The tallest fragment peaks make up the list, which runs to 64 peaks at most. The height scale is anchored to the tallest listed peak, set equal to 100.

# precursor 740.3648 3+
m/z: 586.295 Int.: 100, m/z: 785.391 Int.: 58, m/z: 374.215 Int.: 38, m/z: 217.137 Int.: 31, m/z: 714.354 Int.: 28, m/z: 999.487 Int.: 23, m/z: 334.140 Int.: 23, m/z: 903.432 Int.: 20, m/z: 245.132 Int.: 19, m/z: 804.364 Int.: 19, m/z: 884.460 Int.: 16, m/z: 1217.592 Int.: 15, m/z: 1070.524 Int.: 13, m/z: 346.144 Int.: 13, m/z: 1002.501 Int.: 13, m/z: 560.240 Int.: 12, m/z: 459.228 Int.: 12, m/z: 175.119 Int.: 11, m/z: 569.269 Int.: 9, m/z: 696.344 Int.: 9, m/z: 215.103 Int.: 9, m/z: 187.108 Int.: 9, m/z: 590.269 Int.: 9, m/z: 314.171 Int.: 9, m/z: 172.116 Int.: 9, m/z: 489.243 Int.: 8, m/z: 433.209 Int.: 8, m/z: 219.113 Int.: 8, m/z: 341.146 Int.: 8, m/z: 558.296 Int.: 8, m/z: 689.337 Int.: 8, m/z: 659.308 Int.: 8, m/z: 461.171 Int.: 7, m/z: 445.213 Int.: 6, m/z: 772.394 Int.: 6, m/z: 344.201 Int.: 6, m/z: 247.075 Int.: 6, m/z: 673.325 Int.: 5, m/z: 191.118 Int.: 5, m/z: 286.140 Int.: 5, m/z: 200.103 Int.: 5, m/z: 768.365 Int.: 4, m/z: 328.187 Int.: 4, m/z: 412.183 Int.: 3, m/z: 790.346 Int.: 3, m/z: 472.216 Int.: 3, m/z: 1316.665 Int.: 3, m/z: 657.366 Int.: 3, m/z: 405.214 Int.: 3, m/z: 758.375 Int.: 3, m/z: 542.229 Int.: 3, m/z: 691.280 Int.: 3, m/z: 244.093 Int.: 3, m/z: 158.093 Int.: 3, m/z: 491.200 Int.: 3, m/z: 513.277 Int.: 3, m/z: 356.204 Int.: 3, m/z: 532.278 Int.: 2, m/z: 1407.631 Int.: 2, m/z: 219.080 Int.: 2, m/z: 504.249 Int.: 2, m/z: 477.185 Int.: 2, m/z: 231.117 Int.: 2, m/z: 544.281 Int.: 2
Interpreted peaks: 158.093 -> y1-NH3 | 175.119 -> y1 | 187.108 -> int VD-CO | 191.118 -> int FA-CO | 200.103 -> int AQ | 215.103 -> int VD | 217.137 -> a2 | 219.080 -> int DM-CO | 219.113 -> int FA | 231.117 -> int MV | 244.093 -> int DQ | 245.132 -> b2 | 247.075 -> int DM | 286.140 -> int ADV | 314.171 -> int VDV | 328.187 -> int LVD | 334.140 -> int FAD | 341.146 -> int QPD | 344.201 -> b3 | 346.144 -> int VDM | 356.204 -> y3-H2O | 374.215 -> y3 | 412.183 -> int AQPD | 433.209 -> int VFAD | 445.213 -> int VDMV | 459.228 -> b4 | 461.171 -> int DMVD | 472.216 -> y4-NH3 | 489.243 -> y4 | 569.269 -> y5-NH3 | 586.295 -> y5 | 590.269 -> b5 | 689.337 -> b6 | 696.344 -> y6-H2O | 714.354 -> y6 | 768.365 -> y7-NH3 | 785.391 -> y7 | 804.364 -> b7 | 884.460 -> y8 | 903.432 -> b8 | 999.487 -> y9 | 1002.501 -> b9 | 1070.524 -> y10 | 1217.592 -> y11 | 1316.665 -> y12
Proposed peptide: MLVDMVDVVFADVAQPDQAR
Confidence: near certain, 99%
Chemical formula: C96H155N25O31S2; Monoisotopic mass: 2218.0762 Da; Error: -1.6 ppm; Explained intensity: 88%; Bond coverage: 17 of 19; Source protein: rRNA 2'-O-methyltransferase fibrillarin (PF3D7_1407100, Q8IM23); Residues: 229-248; Taxon: Plasmodium falciparum; Order not fixed by the main ion series: M1-L2, Q18-A19

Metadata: The sample comes from Plasmodium falciparum 3D7. Sample details: strain: 3D7; genotype: PfMed31 HA-tagged; treatment: bait: PfMed31-HA. For digestion, trypsin was used. The instrument used was Q Exactive.